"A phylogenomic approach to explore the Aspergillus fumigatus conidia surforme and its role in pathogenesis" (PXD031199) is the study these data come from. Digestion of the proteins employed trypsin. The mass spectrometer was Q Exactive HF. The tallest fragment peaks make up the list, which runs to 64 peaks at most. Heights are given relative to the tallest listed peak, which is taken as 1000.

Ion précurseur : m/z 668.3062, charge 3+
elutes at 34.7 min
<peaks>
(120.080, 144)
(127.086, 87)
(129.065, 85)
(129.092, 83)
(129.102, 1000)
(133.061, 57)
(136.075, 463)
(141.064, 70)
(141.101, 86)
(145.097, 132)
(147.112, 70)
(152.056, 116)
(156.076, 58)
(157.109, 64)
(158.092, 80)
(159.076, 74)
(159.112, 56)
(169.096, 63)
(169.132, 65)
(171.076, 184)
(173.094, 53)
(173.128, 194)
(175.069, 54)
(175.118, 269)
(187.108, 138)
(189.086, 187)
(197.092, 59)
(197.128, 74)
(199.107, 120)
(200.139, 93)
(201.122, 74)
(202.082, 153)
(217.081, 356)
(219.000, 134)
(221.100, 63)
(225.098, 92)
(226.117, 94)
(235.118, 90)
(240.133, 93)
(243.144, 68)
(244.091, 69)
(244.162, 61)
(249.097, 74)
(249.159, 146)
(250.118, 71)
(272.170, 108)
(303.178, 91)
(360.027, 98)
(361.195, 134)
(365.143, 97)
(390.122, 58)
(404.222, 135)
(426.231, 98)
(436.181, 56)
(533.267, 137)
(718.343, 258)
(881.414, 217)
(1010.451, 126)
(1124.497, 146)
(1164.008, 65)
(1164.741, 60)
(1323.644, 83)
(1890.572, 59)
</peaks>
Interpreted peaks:
- 175.118: y1 +R
- 303.178: y3 +GA
- 404.222: y4 +T
- 533.267: y5 +E
- 718.343: y7 +GQ
- 881.414: y8 +Y
- 1010.451: y9 +E
- 1124.497: y10 +N
- 1323.644: y12 +AK
- 217.081: b2 +TD
- 157.109: y1-18
- 158.092: y1-17
- 189.086: a2
- 365.143: int(SNY)
- 436.181: int(SNYA)
- 136.075: Imm-Y
Best candidate: TDVSNYAKNEYGQETGAR (99%)
Modifications: none; Elemental formula: C83H127N25O33; Explained intensity: 35%; Neutral mass: 2001.897 Da; Peptide ends: one end was not made by the enzyme; Residues the ladder does not order: T1-D2, V3-Y6, A7-K8, G12-Q13, G16-A17